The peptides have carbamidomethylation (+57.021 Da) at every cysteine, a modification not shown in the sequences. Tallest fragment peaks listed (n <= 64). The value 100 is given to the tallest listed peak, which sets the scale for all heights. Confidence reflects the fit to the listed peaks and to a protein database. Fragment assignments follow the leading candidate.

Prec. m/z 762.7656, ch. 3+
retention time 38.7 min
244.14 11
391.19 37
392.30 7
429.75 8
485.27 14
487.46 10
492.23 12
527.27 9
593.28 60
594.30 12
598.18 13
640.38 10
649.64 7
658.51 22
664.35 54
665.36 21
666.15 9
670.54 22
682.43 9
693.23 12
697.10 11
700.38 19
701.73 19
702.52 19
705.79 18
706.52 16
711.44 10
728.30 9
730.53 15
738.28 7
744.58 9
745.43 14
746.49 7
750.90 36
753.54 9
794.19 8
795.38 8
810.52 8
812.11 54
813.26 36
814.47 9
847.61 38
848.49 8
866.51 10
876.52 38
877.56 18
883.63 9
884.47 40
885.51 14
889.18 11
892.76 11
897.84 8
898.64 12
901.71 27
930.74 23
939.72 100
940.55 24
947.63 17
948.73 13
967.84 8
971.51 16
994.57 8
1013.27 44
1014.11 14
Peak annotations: 244.14 [y2]; 391.19 [y3]; 492.23 [y4]; 593.28 [y5]; 664.35 [y6]; 876.52 [y8]; 947.63 [y9]; 658.51 [y13(2+)]; 794.19 [y16(2+)]; 901.71 [y19(2+)]; 485.27 [b5]; 700.38 [b8]; 884.47 [b10]; 971.51 [b11]; 670.54 [b15(2+)]; 705.79 [b16(2+)]; 812.11 [b18(2+)]; 847.61 [b19(2+)]; 745.43 [y7-18]; 866.51 [b10-18]; 753.54 [b17-18(2+)]; 889.18 [b20-18(2+)]; 939.72 [b21-18(2+)]; 1013.27 [b22-18(2+)]; 392.30 [y3 isotope]; 594.30 [y5 isotope]; 665.36 [y6 isotope]; 877.56 [y8 isotope]; 885.51 [b10 isotope]
Rank 1: LSQGVGSAIASPTGLALVATTFPK
Assignment confidence: near certain, 99%
Monoisotopic mass: 2285.2631 Da
Precursor error: +5.2 ppm
Intensity explained: 63%
Bonds covered: 11 of 23
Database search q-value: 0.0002
Organism: Mycobacterium tuberculosis
Neutral mass: 2285.275 Da

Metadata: The sample material stems from Mycobacterium tuberculosis variant bovis BCG. The sample: strain: BCG; material: membrane vesicles; extract: SDS-PAGE in-gel tryptic digest. The digest was prepared with trypsin. The peptides were measured on LTQ Orbitrap Velos Pro. Low-resolution MS/MS; allow 0.5 m/z on fragment masses.